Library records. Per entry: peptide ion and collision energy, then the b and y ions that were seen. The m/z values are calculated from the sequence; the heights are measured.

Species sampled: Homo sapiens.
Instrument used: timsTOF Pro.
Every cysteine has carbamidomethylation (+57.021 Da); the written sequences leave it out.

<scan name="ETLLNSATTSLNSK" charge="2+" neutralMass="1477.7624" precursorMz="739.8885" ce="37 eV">
<mz>231.098 344.182 348.188 457.266 548.304 649.352 658.341 729.378 750.399 821.436 908.468 1022.511 1135.595 1248.679</mz>
<intensity>93 88 100 76 66 54 34 51 95 45 42 53 34 44</intensity>
<assignment>"b(2)" "b(3)" "y(3)" "b(4)" "y(5)" "y(6)" "b(6)" "b(7)" "y(7)" "y(8)" "y(9)" "y(10)" "y(11)" "y(12)"</assignment>
</scan>

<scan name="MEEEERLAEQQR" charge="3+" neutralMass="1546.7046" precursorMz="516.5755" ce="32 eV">
<mz>431.236 515.275 560.279 631.316 644.318 708.839</mz>
<intensity>44 74 83 72 100 81</intensity>
<assignment>"y(3)" "y(8)^2" "y(4)" "y(5)" "y(10)^2" "y(11)^2"</assignment>
</scan>

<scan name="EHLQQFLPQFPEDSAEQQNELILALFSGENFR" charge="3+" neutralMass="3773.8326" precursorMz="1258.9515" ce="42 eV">
<mz>709.326 856.395 875.960 896.462 969.479 1004.510 1040.516 1153.600 1255.085 1368.169</mz>
<intensity>56 59 29 17 78 71 25 17 100 51</intensity>
<assignment>"y(6)" "y(7)" "y(15)^2" "b(7)" "y(8)" "y(17)^2" "y(9)" "y(10)" "b(21)^2" "b(23)^2"</assignment>
</scan>

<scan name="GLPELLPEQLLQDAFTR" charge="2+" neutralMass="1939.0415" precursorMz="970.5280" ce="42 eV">
<mz>397.208 494.272 510.292 623.376 849.472 850.442 963.526 977.530 1091.584 1220.627 1317.680 1430.764 1543.848</mz>
<intensity>81 54 46 100 54 25 31 27 7 37 69 40 45</intensity>
<assignment>"b(4)" "y(4)" "b(5)" "b(6)" "b(8)" "y(7)" "y(8)" "b(9)" "y(9)" "y(10)" "y(11)" "y(12)" "y(13)"</assignment>
</scan>